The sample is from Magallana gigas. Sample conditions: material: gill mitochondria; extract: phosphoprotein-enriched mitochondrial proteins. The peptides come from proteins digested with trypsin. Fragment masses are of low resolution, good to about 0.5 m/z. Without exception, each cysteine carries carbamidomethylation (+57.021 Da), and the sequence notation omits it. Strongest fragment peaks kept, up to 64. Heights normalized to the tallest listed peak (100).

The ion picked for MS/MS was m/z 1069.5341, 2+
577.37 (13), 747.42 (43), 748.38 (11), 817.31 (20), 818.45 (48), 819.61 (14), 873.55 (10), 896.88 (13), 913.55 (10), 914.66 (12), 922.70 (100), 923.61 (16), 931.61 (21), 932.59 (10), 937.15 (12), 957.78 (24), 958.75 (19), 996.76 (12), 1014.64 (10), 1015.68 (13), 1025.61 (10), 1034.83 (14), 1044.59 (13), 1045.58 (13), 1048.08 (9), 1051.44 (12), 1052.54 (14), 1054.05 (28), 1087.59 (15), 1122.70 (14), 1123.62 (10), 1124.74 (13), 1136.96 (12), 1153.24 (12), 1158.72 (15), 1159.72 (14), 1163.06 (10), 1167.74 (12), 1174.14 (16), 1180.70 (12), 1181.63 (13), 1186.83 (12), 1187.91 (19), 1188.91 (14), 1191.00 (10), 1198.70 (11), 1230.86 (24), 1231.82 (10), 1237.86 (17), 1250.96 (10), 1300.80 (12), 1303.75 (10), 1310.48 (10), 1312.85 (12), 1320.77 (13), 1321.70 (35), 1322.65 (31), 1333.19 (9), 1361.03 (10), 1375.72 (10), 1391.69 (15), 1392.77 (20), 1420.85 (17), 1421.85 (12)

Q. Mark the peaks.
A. {"y5": 577.37, "y7": 747.42, "y8": 818.45, "y9": 931.61, "y10": 1044.59, "y11": 1158.72, "y12": 1321.70, "y13": 1420.85, "y16²⁺": 922.70, "b6": 817.31, "b10": 1320.77, "b11": 1391.69, "y9-H2O or y16-H2O²⁺": 913.55, "b10-NH3 or y12-H2O": 1303.75, "y7 13C": 748.38, "y8 13C": 819.61, "y9 13C": 932.59, "y12 13C": 1322.65, "y13 13C": 1421.85}

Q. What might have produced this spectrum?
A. FFPYYVYNLIAGLDEEGK
Confidence in the match: high, 90%
Close rivals: nothing close

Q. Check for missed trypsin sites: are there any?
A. No missed sites.

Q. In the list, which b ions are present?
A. b6, b10 and b11.

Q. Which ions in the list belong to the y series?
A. y5, y7, y8, y9, y10, y11, y12, y13 and y16.

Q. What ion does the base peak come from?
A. Ion: y16²⁺. m/z: 922.70. Corresponds to the last 16 residues (PYYVYNLIAGLDEEGK), charge 2+.